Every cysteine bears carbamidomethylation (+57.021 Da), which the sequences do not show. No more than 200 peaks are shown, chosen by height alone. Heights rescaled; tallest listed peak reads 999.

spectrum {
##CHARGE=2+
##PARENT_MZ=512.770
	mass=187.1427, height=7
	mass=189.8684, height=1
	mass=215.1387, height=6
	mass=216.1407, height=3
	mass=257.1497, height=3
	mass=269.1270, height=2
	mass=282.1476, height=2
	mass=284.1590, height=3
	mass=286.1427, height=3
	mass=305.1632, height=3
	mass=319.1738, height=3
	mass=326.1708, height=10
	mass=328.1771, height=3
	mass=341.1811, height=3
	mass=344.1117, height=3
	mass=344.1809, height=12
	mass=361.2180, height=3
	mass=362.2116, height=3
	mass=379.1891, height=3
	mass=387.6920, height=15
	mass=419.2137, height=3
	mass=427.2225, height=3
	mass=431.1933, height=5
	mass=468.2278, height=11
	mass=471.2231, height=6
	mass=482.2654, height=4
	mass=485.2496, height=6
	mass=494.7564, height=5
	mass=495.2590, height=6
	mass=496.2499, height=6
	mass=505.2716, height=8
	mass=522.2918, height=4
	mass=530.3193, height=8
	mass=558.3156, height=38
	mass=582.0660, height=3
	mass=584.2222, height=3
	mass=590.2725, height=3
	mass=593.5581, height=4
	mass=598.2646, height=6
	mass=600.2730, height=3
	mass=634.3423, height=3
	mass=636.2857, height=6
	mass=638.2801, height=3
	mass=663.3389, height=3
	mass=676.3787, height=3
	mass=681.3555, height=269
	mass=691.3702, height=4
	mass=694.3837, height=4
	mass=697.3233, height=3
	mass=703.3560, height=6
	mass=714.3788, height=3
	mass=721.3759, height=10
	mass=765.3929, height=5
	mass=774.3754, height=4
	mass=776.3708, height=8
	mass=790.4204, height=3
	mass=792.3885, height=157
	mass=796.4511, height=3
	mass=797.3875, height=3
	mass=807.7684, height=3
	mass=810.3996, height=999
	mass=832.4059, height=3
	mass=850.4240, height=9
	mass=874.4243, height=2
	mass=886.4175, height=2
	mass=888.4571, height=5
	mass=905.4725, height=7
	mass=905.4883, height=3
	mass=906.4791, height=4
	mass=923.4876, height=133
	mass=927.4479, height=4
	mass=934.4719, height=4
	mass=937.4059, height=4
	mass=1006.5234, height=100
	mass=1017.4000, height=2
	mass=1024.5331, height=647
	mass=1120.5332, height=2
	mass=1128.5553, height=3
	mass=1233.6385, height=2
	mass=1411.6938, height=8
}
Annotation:
m/z 681.3555: y4
m/z 341.1811: y4^2+
m/z 810.3996: y5
m/z 923.4876: y6
m/z 215.1387: b2
m/z 344.1809: b3
m/z 558.3156: b4
m/z 721.3759: b5
m/z 850.4240: b6
m/z 663.3389: y4-18
m/z 792.3885: y5-18
m/z 905.4725: y6-18
m/z 326.1708: b3-18
m/z 832.4059: b6-18
m/z 187.1427: a2
m/z 530.3193: a4
m/z 1024.5331: p
m/z 636.2857: int. EK[hydroxyisobutyryl]YE
m/z 906.4791: y6-18 iso1
Peptide candidates:
#1 TLEK[hydroxyisobutyryl]YER, fairly confident
PTMs: hydroxyisobutyrylation on K4; Molecular formula: C45H73N11O16; Calculated mass: 1023.5237 Da; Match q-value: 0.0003; Neutral mass: 1023.525 Da; Order taken from the database: none

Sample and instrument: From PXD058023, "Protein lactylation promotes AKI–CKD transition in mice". The biological source of the sample is Mus musculus. The protein sample was treated with trypsin for digestion. Recorded on timsTOF Pro. Peaks come from MaxQuant's processed lists, in which most multiply charged fragments are given as 1+.